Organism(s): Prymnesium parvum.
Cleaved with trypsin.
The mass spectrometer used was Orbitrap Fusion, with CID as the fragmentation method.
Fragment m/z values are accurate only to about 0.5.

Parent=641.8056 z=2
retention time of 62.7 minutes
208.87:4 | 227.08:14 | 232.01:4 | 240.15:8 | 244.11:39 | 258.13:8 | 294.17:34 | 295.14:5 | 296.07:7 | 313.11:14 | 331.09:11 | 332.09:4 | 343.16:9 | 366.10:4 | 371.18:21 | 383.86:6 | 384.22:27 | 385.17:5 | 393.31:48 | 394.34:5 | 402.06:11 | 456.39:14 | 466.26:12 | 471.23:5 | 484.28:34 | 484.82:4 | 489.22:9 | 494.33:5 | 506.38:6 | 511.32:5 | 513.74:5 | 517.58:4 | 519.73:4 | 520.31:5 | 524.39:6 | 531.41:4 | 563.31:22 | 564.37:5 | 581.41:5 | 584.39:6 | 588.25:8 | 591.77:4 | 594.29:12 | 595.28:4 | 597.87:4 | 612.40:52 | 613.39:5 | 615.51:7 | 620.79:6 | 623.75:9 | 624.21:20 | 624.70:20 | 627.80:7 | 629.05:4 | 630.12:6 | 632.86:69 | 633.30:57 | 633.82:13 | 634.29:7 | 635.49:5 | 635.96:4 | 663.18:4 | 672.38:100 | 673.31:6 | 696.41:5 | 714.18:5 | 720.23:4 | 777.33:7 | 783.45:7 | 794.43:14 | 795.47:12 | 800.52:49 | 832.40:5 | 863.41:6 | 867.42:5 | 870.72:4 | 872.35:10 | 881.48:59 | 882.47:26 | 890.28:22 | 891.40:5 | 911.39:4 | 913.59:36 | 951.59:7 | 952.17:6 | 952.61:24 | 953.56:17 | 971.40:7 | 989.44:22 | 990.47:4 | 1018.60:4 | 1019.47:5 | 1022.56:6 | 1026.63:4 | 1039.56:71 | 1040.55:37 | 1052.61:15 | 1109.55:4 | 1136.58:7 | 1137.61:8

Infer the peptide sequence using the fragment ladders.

Neutral precursor mass: 1281.597 Da, from m/z 641.8056 at charge 2+.

The y series goes from the C-terminus, and its starting value is water plus a proton (19.018):
y2 294.17: +275.15 = a gap that may be C(+57.02) + D, or F + K/Q, or K/Q + M(+15.99) (this step gives no order)
y3 393.31: +99.14 = V
y4 506.38: +113.07 = L/I
y5 563.31: +56.93 = G
y7 794.43: +231.12 = a gap that may be A + C(+57.02) (this step gives no order)
y8 881.48: +87.05 = S
y9 952.61: +71.13 = A
y10 1039.56: +86.95 = S
Whole peptide (MH+) minus the last y ion: 243.04 = a gap that may be D + K/Q, or E + N, or G + W, or R + S (this step gives no order)

Series: b; read from: N-terminus; start: a proton (1.007):
b2 244.11: +243.10 = a gap that may be D + K/Q, or E + N, or G + W, or R + S (this step gives no order)
b3 331.09: +86.98 = S
b4 402.06: +70.97 = A
b5 489.22: +87.16 = S
b7 720.23: +231.01 = a gap that may be A + C(+57.02) (this step gives no order)
b8 777.33: +57.10 = G
b9 890.28: +112.95 = L/I
b10 989.44: +99.16 = V
b11 1136.58: +147.14 = F
MH+ less water exceeds the last b ion by 128.01, corresponding to K/Q

So far the sequence reads [243.10]SAS[231.01]GLVF(K/Q), with masses in place of the unread parts. Leu and Ile weigh the same, so both are written L.

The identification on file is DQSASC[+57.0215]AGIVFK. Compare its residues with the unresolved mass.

DQ accounts for the 243.10 gap (calc. 243.086).
C[+57.0215]A accounts for the 231.01 gap (calc. 231.068).
Peptide mass: 1281.602 Da (calculated).

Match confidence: very high, 99%
Labelled peaks: 294.17 [y(2)], 393.31 [y(3)], 506.38 [y(4)], 563.31 [y(5)], 794.43 [y(7)], 881.48 [y(8)], 952.61 [y(9)], 1039.56 [y(10)], 520.31 [y(10)^2], 244.11 [b(2)], 331.09 [b(3)], 402.06 [b(4)], 489.22 [b(5)], 720.23 [b(7)], 777.33 [b(8)], 890.28 [b(9)], 989.44 [b(10)], 1136.58 [b(11)], 863.41 [y(8)-18], 1022.56 [y(10)-17], 227.08 [b(2)-17], 313.11 [b(3)-18], 384.22 [b(4)-18], 471.23 [b(5)-18], 872.35 [b(9)-18], 971.40 [b(10)-18], 632.86 [prec-18^2], 394.34 [y(3)+i], 564.37 [y(5)+i], 882.47 [y(8)+i], 891.40 [b(9)+i], 953.56 [y(9)+i], 990.47 [b(10)+i], 1040.55 [y(10)+i]